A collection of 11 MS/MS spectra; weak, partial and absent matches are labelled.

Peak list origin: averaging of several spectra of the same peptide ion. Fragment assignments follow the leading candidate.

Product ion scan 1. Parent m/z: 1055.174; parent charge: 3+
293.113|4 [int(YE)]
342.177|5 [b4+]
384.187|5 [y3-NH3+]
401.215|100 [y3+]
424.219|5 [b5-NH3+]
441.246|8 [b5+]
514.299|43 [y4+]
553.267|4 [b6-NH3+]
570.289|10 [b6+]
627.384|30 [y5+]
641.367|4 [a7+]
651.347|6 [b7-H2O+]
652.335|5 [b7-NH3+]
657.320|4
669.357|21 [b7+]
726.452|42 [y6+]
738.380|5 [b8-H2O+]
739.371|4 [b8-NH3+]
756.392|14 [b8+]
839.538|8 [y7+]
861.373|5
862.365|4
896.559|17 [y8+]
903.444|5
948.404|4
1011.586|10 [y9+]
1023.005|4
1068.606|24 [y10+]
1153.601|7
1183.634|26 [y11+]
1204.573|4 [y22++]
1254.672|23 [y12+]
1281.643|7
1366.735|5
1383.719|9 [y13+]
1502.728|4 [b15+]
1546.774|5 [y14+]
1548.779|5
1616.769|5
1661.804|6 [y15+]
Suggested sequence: GVGQVEVSPN[+0.9840]SVQGYDYEADGN[+0.9840]GIVLLPER (99%)

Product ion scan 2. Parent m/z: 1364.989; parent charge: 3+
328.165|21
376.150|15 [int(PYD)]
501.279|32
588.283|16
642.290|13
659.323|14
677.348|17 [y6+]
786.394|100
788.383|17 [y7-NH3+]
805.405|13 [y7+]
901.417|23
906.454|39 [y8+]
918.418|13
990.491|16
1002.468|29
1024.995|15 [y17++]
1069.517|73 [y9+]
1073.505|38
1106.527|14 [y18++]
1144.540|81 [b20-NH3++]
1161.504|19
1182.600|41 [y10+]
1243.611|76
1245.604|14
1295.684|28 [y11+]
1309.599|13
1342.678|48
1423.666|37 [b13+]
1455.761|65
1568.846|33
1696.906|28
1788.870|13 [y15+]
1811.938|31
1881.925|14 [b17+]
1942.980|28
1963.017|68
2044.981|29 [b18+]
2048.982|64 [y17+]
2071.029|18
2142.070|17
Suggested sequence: GSIIANMLQEHDNPFTLYPYDTNYLIYTQTSDLNK (90%)

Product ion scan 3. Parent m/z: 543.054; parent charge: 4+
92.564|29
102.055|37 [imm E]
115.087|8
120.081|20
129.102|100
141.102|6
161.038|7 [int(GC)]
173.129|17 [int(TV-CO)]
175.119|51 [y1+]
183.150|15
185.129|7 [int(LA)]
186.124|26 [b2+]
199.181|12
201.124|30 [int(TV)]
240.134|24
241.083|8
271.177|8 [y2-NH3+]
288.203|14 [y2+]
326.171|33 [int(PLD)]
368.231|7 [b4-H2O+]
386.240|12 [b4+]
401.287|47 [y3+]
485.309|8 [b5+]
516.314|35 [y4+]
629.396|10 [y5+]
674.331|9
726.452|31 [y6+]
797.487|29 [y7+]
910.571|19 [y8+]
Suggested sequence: GKTVVVEGCEEKLAPLDLIR (99%)

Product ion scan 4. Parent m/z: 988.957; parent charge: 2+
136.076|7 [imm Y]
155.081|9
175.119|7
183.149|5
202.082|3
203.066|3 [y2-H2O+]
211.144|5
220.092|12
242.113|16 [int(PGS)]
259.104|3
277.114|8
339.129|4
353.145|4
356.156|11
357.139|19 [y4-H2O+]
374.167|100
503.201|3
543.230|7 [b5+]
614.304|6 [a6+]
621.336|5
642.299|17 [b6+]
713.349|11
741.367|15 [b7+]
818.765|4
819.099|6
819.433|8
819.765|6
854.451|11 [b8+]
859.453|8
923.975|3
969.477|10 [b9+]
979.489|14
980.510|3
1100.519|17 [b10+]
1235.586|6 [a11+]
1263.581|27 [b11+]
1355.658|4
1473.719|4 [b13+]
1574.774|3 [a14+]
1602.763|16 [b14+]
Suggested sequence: GQYGHVVIDMYPLEPGSN[+0.9840] (99%)

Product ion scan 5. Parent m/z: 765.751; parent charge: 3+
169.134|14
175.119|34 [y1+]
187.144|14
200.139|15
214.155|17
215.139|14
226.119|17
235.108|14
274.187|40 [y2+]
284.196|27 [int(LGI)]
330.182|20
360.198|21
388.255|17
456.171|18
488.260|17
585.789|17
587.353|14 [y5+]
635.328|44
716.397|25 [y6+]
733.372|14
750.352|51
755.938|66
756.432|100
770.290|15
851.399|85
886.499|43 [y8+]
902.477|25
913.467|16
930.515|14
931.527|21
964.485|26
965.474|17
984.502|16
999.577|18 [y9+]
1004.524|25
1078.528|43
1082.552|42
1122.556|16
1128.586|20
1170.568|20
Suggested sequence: GKVPVINPN[+0.9840]SM[+15.9949]AALGIEVVDVR (50%); alternatively GKVPVIN[+0.9840]PNSM[+15.9949]AALGIEVVDVR (40%)
These differ only in where the modification sits.

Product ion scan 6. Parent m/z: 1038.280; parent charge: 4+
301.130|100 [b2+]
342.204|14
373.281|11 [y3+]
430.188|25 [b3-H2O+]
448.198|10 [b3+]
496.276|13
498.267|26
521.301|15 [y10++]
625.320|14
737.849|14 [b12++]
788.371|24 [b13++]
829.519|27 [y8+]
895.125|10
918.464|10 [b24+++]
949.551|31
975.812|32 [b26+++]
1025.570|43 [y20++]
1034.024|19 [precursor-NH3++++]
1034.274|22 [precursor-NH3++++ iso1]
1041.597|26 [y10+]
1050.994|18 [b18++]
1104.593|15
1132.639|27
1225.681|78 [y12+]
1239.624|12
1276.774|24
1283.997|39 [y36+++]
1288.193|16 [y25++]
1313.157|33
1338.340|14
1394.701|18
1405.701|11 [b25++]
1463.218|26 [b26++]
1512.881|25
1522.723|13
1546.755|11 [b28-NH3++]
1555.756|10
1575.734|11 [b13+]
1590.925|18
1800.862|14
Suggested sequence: HYFGINWDRDVATPEIADIRNVVAGDPSPDGQGTLLIK (90%)

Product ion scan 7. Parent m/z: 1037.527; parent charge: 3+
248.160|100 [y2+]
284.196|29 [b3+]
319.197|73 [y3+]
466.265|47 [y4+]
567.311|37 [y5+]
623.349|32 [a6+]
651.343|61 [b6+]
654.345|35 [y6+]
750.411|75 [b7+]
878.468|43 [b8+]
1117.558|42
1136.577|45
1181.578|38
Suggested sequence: GLITEHVQHTGSQRGEEILANWSTFATK (90%)

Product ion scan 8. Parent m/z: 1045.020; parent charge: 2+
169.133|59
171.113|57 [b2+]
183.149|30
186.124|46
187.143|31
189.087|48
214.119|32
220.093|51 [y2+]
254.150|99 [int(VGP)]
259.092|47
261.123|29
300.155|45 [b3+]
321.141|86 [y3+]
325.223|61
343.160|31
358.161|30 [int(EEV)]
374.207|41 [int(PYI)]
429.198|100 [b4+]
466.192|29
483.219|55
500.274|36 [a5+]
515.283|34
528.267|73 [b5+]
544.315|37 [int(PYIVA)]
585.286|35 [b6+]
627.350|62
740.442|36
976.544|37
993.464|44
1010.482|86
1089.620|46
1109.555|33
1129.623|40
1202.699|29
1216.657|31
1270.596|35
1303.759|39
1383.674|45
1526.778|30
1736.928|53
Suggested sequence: GIEEVGPN[+0.9840]N[+0.9840]VPYIVATITSN (75%); alternatively GIEEVGPN[+0.9840]NVPYIVATITSN[+0.9840] (10%); alternatively other (15%)
These differ only in where the modification sits.

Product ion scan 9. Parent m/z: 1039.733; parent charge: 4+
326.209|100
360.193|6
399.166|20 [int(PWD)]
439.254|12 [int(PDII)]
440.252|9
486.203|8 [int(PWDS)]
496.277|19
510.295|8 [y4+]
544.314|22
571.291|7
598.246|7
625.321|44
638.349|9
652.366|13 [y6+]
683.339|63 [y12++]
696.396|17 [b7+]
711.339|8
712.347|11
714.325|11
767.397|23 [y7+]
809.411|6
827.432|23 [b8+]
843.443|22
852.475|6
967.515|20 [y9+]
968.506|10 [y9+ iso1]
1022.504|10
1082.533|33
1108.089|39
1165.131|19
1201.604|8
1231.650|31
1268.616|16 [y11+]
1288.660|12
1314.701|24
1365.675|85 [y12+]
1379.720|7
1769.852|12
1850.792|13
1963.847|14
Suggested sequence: GVTPDIIMPTGN[+0.9840]EETETGEKFEDN[+0.9840]ALPWDSIDAATYVK (60%); alternatively other (40%)

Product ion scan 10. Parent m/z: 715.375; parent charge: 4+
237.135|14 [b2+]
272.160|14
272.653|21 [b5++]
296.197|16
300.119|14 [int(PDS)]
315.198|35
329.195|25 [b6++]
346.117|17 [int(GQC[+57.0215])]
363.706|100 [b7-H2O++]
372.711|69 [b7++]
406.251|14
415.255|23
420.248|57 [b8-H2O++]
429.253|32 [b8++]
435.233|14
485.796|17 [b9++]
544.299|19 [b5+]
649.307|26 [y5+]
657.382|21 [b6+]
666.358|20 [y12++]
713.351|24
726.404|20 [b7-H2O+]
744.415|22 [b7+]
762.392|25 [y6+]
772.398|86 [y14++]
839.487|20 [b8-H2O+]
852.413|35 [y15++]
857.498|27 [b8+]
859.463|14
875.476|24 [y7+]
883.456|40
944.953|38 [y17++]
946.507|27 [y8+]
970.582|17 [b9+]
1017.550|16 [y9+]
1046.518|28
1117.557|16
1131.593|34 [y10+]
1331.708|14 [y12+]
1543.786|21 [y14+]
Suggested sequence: HVLHGISLLGQC[+57.0215]PDSINAALIC[+57.0215]RGEK (99%)

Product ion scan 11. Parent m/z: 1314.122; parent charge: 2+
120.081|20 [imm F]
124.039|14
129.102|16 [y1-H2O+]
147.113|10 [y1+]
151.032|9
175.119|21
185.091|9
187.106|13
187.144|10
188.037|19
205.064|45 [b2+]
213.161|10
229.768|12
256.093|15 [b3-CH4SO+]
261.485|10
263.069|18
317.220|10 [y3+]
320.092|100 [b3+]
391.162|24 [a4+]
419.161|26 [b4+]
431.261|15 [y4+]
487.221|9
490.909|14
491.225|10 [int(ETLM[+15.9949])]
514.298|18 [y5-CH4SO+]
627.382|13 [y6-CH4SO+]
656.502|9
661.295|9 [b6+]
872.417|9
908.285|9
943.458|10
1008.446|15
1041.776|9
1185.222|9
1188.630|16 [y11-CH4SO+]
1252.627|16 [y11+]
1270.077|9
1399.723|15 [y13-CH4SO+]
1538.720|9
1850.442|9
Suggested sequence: GM[+15.9949]DVLEFGGIEPNPAYETLM[+15.9949]NAVK (90%)

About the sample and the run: Organism: Escherichia coli. Fragmentation was done with HCD.